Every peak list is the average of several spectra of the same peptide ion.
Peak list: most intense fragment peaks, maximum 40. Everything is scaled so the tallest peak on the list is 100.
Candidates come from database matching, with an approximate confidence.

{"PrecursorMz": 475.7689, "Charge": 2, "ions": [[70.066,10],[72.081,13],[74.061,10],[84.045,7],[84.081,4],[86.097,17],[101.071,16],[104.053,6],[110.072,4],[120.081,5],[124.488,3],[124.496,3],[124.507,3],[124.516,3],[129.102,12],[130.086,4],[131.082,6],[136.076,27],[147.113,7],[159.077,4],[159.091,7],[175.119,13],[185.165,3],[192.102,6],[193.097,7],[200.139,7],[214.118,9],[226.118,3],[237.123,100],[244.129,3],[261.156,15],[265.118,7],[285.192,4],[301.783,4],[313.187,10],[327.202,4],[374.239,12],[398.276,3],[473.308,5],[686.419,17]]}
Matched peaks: y1+ 147.113, y2+ 261.156, y3+ 374.239, y4+ 473.308, y7+ 686.419, b2+ 265.118, y1-H2O+ 129.102, y1-NH3+ 130.086, y2-NH3+ 244.129, a1+ 74.061, a2+ 237.123, int. GGV 214.118, int. GGVV 313.187, int. VLN 327.202, V immonium 72.081, K-NH3 immonium 84.081, L/I immonium 86.097, Y immonium 136.076
ID: TYGGVVLNK
Chance of being right: 99%
Close rivals: none in contention
Elemental formula: C43H71N11O13
Explained intensity: 68%
Backbone bonds with an ion: 5 of 8
Source protein: Glucitol operon repressor (srlR, P15082)
Position in protein: 52-60

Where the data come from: Species: Escherichia coli. The peptide ions were fragmented by HCD.